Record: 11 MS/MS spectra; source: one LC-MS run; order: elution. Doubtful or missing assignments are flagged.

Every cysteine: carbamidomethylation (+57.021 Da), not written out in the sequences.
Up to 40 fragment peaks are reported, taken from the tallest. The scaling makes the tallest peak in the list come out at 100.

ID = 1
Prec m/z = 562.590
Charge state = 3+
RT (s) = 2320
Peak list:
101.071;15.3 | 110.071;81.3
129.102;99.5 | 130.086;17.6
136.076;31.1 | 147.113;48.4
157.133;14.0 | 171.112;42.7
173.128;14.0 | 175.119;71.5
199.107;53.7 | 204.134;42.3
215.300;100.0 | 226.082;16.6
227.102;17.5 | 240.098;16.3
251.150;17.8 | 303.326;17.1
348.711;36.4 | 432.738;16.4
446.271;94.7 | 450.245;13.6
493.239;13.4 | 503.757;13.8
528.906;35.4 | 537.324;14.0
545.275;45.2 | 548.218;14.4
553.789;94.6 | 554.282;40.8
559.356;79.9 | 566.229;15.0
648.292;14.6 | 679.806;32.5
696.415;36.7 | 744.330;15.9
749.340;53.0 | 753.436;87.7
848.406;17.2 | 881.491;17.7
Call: TPEGGVCHVTNAGSN(deam)GK, 0.95; or TPEGGVCHVTN(deam)AGSNGK, 0.05
Mods: deamidation on N15
Matched intensity: 37%
Fragment annotation (top candidate): 147.113 (y1+) | 204.134 (y2+) | 648.292 (y7+) | 749.340 (y8+) | 848.406 (y9+) | 493.239 (y10++) | 679.806 (y14++) | 744.330 (y15++) | 528.906 (y16+++) | 199.107 (b2+) | 129.102 (y1-H2O+) | 130.086 (y1-NH3+) | 171.112 (a2+) | 110.071 (immonium H)

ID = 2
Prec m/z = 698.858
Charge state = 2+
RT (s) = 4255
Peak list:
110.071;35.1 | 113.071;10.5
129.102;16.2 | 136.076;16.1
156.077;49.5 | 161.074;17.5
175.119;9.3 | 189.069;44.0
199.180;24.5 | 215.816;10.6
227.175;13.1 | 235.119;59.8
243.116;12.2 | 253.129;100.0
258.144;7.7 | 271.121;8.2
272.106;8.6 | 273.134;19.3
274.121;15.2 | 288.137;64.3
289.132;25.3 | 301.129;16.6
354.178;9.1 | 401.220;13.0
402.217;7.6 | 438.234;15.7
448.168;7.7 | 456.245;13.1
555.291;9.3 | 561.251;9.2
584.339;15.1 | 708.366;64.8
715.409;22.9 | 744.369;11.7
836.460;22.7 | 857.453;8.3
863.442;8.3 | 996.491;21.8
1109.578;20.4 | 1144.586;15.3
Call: GMVLCKPGSITPH, 0.99
Mods: only the fixed ones
Matched intensity: 71%
Fragment annotation: 156.077 (y1+) | 253.129 (y2+) | 354.178 (y3+) | 708.366 (y7+) | 836.460 (y8+) | 996.491 (y9+) | 1109.578 (y10+) | 555.291 (y10++) | 189.069 (b2+) | 288.137 (b3+) | 401.220 (b4+) | 561.251 (b5+) | 1144.586 (b11+) | 235.119 (y2-H2O+) | 161.074 (a2+) | 258.144 (GSI internal) | 274.121 (LC internal) | 289.132 (CK internal) | 402.217 (LCK internal) | 456.245 (PGSIT internal) | 110.071 (immonium H)

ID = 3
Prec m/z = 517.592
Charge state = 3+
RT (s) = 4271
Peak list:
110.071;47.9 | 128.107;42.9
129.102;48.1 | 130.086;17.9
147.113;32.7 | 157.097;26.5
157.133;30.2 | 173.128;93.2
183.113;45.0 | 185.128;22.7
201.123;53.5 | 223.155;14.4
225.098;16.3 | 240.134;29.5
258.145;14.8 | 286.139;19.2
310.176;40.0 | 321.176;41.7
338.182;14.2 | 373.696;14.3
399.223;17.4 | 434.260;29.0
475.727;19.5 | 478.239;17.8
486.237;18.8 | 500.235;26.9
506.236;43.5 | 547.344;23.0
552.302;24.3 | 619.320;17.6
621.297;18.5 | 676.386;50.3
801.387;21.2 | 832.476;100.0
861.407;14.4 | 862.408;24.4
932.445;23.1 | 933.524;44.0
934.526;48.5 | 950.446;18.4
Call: LALADDPTYNHYR selected as M+2, 0.30; or something unlisted, 0.70
Fragment annotation: 338.182 (y2+) | 950.446 (y7+) | 475.727 (y7++) | 185.128 (b2+) | 932.445 (y7-H2O+) | 157.133 (a2+) | 110.071 (immonium H)

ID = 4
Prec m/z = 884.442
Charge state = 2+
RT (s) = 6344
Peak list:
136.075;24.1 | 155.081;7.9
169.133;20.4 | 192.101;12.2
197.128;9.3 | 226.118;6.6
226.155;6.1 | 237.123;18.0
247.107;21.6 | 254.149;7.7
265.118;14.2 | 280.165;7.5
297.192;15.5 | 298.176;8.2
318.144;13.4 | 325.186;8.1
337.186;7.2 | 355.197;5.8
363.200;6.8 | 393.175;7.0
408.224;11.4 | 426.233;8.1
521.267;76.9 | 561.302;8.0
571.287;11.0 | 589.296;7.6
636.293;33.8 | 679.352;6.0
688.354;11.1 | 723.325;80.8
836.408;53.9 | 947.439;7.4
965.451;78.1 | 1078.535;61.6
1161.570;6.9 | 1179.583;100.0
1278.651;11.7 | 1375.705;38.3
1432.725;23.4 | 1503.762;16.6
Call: none found

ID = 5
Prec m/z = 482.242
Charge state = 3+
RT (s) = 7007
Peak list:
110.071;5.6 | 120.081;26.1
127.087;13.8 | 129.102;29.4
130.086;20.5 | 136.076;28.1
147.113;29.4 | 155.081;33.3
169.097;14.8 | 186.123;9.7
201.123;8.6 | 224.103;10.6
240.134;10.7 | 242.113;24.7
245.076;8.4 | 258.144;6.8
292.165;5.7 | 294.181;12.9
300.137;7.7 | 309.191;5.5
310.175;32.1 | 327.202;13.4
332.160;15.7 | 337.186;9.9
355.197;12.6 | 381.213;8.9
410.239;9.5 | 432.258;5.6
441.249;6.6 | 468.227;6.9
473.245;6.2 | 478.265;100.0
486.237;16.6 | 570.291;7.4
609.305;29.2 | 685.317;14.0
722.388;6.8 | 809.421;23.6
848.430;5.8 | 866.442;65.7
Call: GKFVN(deam)NVDEFFK, 0.55; or GKFVNN(deam)VDEFFK, 0.45
Fragment annotation (top candidate): 147.113 (y1+) | 294.181 (y2+) | 441.249 (y3+) | 570.291 (y4+) | 685.317 (y5+) | 186.123 (b2+) | 432.258 (b4+) | 129.102 (y1-H2O+) | 130.086 (y1-NH3+) | 169.097 (b2-NH3+) | 120.081 (immonium F)

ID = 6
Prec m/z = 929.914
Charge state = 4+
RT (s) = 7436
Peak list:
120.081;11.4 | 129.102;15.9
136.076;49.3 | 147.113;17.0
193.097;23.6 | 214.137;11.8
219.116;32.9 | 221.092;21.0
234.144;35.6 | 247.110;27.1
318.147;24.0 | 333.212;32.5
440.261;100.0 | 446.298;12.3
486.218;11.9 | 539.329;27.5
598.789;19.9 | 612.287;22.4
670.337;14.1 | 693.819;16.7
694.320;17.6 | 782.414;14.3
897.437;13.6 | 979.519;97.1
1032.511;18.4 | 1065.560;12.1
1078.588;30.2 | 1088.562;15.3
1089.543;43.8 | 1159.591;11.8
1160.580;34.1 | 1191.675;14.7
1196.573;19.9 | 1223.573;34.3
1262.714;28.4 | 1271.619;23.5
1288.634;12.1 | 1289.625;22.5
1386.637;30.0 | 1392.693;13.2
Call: GYVDMMSDELAFTECDPYKAPVPAMDNEVPPAR selected as M+1, 0.60; or something unlisted, 0.40
Fragment annotation: 440.261 (y4+) | 539.329 (y5+) | 782.414 (y7+) | 897.437 (y8+) | 1196.573 (y11+) | 598.789 (y11++) | 1392.693 (y13+) | 221.092 (b2+) | 193.097 (a2+) | 120.081 (immonium F) | 136.076 (immonium Y)

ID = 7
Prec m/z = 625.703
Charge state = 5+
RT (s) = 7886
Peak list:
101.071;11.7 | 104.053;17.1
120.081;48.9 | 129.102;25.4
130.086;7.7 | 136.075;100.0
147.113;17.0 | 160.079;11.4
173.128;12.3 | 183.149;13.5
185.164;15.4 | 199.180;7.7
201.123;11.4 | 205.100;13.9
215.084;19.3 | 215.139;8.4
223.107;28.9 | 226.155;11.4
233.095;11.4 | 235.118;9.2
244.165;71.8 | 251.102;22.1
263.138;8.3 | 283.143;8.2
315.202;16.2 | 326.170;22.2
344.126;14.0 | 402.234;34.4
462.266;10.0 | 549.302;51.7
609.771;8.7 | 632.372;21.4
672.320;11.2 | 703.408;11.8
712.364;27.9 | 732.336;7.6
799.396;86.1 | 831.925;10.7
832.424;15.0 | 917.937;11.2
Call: not identified

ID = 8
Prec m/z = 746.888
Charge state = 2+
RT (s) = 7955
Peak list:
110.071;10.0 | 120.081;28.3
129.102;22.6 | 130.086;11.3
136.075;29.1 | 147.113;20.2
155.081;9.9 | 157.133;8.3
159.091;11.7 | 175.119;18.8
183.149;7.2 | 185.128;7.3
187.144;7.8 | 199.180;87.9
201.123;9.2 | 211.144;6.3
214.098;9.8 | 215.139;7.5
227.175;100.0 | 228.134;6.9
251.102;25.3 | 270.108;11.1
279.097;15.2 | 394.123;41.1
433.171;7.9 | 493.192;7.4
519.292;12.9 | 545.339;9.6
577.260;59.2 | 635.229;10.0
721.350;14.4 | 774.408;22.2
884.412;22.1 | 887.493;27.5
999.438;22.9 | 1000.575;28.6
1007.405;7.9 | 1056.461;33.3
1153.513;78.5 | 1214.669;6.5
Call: LIIPGN(deam)YSDSWVK, 0.99
Mods: deamidation on N6
Matched intensity: 70%
Fragment annotation: 147.113 (y1+) | 519.292 (y4+) | 721.350 (y6+) | 884.412 (y7+) | 999.438 (y8+) | 1056.461 (y9+) | 1153.513 (y10+) | 577.260 (y10++) | 227.175 (b2+) | 129.102 (y1-H2O+) | 130.086 (y1-NH3+) | 199.180 (a2+) | 155.081 (PG internal) | 183.149 (IP-CO internal) | 211.144 (IP internal) | 251.102 (YS internal) | 270.108 (PGN(deam) internal) | 279.097 (N(deam)Y internal) | 433.171 (PGN(deam)Y internal) | 635.229 (PGN(deam)YSD internal) | 136.075 (immonium Y) | 159.091 (immonium W)

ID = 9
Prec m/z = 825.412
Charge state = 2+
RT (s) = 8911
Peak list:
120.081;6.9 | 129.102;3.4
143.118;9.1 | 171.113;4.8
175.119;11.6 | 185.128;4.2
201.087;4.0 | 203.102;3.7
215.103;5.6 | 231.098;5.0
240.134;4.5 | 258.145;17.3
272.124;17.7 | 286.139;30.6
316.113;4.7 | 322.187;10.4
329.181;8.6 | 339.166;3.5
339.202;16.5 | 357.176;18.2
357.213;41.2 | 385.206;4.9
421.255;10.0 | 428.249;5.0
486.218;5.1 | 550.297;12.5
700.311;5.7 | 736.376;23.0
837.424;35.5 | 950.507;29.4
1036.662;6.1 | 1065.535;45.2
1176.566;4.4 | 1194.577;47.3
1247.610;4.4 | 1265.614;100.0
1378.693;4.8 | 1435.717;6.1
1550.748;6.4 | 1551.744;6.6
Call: VN(deam)GIAEDLTWEVFR, 0.99
Mods: deamidation on N2
Matched intensity: 87%
Fragment annotation: 175.119 (y1+) | 322.187 (y2+) | 421.255 (y3+) | 550.297 (y4+) | 736.376 (y5+) | 837.424 (y6+) | 950.507 (y7+) | 1065.535 (y8+) | 1194.577 (y9+) | 1265.614 (y10+) | 1378.693 (y11+) | 1435.717 (y12+) | 1550.748 (y13+) | 215.103 (b2+) | 272.124 (b3+) | 385.206 (b4+) | 700.311 (b7+) | 1176.566 (y9-H2O+) | 1247.610 (y10-H2O+) | 357.213 (a4+) | 143.118 (GI-CO internal) | 171.113 (GI internal) | 185.128 (IA internal) | 201.087 (AE internal) | 286.139 (N(deam)GI internal) | 316.113 (AED internal) | 357.176 (N(deam)GIA internal) | 120.081 (immonium F) | 1551.744 (y13+ 13C)

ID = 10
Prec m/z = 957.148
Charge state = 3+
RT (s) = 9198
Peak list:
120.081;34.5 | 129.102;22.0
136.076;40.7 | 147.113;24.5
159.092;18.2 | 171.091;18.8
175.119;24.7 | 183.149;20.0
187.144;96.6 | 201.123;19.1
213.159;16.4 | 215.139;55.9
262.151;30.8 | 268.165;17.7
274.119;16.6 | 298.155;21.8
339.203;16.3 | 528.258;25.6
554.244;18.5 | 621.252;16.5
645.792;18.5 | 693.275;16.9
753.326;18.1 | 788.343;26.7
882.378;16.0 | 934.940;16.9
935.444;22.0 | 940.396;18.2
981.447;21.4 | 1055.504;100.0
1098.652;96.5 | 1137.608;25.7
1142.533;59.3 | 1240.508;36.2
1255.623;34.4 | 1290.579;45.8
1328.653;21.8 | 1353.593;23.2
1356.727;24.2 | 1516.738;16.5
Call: YIN(deam)TTSGALSYDILVLSPGIAYDYEK selected as M+2, 0.60; or something unlisted, 0.40
Fragment annotation: 147.113 (y1+) | 554.244 (y4+) | 788.343 (y6+) | 1055.504 (y9+) | 528.258 (y9++) | 1142.533 (y10+) | 1255.623 (y11+) | 129.102 (y1-H2O+) | 268.165 (PGI internal) | 339.203 (PGIA internal) | 136.076 (immonium Y)

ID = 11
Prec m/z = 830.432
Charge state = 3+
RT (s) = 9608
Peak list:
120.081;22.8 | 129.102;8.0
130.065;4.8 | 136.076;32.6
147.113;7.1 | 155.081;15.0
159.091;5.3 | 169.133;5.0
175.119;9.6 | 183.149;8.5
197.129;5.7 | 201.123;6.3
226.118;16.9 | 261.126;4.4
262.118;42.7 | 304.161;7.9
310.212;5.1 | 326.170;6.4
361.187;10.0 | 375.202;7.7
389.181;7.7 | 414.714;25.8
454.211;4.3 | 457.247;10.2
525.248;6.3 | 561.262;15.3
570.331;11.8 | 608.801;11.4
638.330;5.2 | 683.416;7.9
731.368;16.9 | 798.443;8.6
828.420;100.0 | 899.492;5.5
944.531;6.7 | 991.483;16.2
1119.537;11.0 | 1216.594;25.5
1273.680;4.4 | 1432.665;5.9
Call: FNIPVLM(ox)LIDTPGAYPGLGAEER, 0.70; or something unlisted, 0.30
Fragment annotation: 175.119 (y1+) | 304.161 (y2+) | 561.262 (y5+) | 731.368 (y7+) | 828.420 (y8+) | 414.714 (y8++) | 991.483 (y9+) | 1119.537 (y11+) | 1216.594 (y12+) | 608.801 (y12++) | 1432.665 (y14+) | 262.118 (b2+) | 375.202 (b3+) | 944.531 (b8+) | 1273.680 (b11+) | 155.081 (PG internal) | 169.133 (PV-CO internal) | 197.129 (PV internal) | 226.118 (PGA internal) | 261.126 (LM(ox) internal) | 310.212 (IPV internal) | 389.181 (PGAY internal) | 457.247 (PVLM(ox) internal) | 570.331 (PVLM(ox)L internal) | 683.416 (PVLM(ox)LI internal) | 120.081 (immonium F) | 136.076 (immonium Y)

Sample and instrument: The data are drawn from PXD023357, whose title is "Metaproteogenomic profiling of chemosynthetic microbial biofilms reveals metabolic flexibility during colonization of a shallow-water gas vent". Metaproteogenomic study of filamentous chemosynthetic microbial biofilms at a shallow-water CO2/H2S gas vent, comparing a young biofilm (grown 4 days on glass slides) with an established filament community on rocks. One sample of each stage was analysed by label-free metaproteomics, with metagenomes used for protein identification. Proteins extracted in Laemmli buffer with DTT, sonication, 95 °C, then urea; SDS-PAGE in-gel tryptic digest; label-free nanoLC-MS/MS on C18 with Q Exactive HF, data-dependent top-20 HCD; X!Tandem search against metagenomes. The sample: organism: microbial mat metagenome (Epsilon- and Gammaproteobacteria); material: filamentous microbial biofilm; setting: shallow-water marine gas vent, about 3 m depth; extract: total protein, Laemmli buffer and urea, in-gel trypsin digest; method: label-free nanoLC-MS/MS, C18, Q Exactive HF, data-dependent acquisition. Enzyme used for proteolysis: trypsin.